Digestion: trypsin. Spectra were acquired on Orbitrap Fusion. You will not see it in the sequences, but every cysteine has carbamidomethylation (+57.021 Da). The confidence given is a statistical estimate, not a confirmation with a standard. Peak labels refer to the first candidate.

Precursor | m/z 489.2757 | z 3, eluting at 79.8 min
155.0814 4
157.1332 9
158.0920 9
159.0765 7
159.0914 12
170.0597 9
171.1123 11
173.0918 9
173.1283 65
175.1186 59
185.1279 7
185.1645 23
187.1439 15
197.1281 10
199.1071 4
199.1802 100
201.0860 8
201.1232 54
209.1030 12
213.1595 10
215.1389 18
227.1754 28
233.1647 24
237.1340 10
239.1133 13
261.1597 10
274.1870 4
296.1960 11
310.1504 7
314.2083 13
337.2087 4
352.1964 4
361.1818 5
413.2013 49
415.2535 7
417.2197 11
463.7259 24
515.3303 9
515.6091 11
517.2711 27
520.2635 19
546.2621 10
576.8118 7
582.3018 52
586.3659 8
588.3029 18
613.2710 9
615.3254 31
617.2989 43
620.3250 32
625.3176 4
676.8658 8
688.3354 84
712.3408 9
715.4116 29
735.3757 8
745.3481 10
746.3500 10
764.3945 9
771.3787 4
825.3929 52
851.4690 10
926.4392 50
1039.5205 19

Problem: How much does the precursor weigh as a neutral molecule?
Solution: Computed: 1464.805 Da. Method: (m/z − 1.00728) × 3.

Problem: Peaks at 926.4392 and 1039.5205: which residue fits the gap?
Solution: It works out to 113.0813, which fits leucine or isoleucine (L/I) (residue mass 113.0841).

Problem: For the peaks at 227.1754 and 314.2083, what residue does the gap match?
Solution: They sit 87.0329 apart, and that matches serine (S) (residue mass 87.0320).

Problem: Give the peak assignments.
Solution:
y1 +R	175.1186
y3 +QN	417.2197
y4 +E	546.2621
y5 +A	617.2989
y6 +A	688.3354
y7 +H	825.3929
y7++	413.2013
y8 +T	926.4392
y8++	463.7259
y9 +L	1039.5205
y9++	520.2635
y10++ +I	576.8118
y11++ +S	620.3250
y12++ +L	676.8658
b2 +LL	227.1754
b3 +S	314.2083
y1-NH3	158.0920
b3-H2O	296.1960
a2	199.1802
internal AE-CO	173.0918
internal LS-CO	173.1283
internal LT-CO	187.1439
internal LT-H2O	197.1281
internal AE	201.0860
internal LS	201.1232
internal HA	209.1030
internal LT	215.1389
internal TH	239.1133
internal THA	310.1504
internal LTH	352.1964
internal SILT	415.2535

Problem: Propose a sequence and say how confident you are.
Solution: LLSILTHAAEQNR, probability 99%

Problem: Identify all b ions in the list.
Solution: b2 and b3.